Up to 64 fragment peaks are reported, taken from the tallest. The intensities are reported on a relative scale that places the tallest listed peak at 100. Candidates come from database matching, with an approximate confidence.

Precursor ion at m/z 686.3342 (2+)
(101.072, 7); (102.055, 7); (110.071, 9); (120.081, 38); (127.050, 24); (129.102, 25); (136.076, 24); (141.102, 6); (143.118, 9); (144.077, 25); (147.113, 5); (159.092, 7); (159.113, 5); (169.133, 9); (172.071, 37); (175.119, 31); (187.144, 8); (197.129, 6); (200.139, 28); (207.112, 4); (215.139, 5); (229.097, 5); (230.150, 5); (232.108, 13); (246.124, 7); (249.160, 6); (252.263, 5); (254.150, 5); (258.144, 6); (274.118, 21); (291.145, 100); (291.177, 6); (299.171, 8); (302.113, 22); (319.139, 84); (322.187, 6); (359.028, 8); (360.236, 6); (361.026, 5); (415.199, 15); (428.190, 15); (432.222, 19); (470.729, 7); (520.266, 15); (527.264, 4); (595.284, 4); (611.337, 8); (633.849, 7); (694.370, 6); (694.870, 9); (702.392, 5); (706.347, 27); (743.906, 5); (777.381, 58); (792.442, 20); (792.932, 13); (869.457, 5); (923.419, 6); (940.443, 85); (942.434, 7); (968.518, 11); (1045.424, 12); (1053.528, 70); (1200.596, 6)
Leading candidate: [+57.0215]-NFLYAWC[+57.0215]GKR
How sure: 80%
Fragment assignments: 175.119 (y1), 360.236 (y3), 520.266 (y4), 706.347 (y5), 777.381 (y6), 940.443 (y7), 470.729 (y7(2+)), 1053.528 (y8), 527.264 (y8(2+)), 1200.596 (y9), 172.071 (b1), 319.139 (b2), 432.222 (b3), 595.284 (b4), 923.419 (y7-17), 302.113 (b2-17), 415.199 (b3-17), 144.077 (a1), 291.145 (a2), 120.081 (imm(F)), 136.076 (imm(Y)), 159.092 (imm(W))

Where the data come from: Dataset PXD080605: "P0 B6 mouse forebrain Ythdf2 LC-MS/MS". Biological source: Mus musculus. The study identifies proteins that interact with the m6A reader Ythdf2 in newborn (P0) mouse forebrain, and asks how m6A loss changes these interactions. Forebrain lysates from Mettl14 Nestin-Cre conditional knockout and wild-type mice were immunoprecipitated with an anti-Ythdf2 antibody or with control IgG, and the bound proteins were analysed by LC-MS/MS. Forebrain lysate co-immunoprecipitated with Ythdf2 antibody or IgG on Protein A/G Dynabeads; SDS-PAGE, in-gel reduction, alkylation and trypsin/Lys-C digestion; C18 cleanup; nanoLC (PepMap C18, 50 cm) on a Q Exactive Plus. Proteolysis was carried out with trypsin. The measurements used Q Exactive Plus as the mass spectrometer and HCD for fragmentation.